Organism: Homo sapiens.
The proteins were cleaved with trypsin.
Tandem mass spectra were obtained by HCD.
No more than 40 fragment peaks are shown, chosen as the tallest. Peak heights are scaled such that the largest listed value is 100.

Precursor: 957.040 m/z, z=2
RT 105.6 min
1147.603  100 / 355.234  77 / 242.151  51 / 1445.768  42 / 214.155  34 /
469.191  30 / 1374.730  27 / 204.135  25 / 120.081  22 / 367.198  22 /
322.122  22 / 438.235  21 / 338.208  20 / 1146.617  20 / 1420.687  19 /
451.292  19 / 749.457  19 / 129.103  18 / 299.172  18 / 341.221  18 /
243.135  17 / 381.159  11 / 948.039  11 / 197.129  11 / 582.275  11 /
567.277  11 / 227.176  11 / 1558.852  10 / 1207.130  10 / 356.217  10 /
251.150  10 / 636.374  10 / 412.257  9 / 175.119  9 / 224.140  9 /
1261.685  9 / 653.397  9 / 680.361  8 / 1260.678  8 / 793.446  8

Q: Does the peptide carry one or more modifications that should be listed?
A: Yes. To be listed: deamidation on Q13.

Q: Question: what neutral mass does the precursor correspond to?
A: Subtract 1.00728 from the m/z and multiply the result by 2: 1912.065 Da.

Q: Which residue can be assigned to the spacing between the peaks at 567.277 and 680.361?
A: The gap comes to 113.084. The residue that fits is leucine or isoleucine (L/I), residue mass 113.084.

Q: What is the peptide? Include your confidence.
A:
1) QLLLANLPQELLQ[Deamidated]AYGK (confidence 99%)

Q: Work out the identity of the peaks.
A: 129.10 y1-18, 204.14 y2, 214.16 a2, 224.14 b2-18, 227.18 int LL, 242.15 b2, 243.14 int EL, 299.17 int LAN, 338.21 b3-17, 355.23 b3, 356.22 int ELL, 367.20 y3, 412.26 int LLAN, 438.24 y4, 451.29 b4-17, 567.28 y5, 636.37 b6-17, 653.40 b6, 680.36 y6, 749.46 b7-17, 793.45 y7, 948.04 precursor-18(2+), 1147.60 y10, 1260.68 y11, 1261.69 y11 M+1, 1374.73 y12, 1445.77 y13, 1558.85 y14

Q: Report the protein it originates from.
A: 11-beta-hydroxysteroid dehydrogenase type 2 (HSD11B2, P80365), residues 281 to 297.

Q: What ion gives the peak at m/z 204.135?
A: The peak at m/z 204.135 comes from y2, that is, the last 2 residues (GK), charge 1+.

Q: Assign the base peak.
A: The identity of the m/z 1147.603 peak is y10: the last 10 residues (PQELLQAYGK), charge 1+.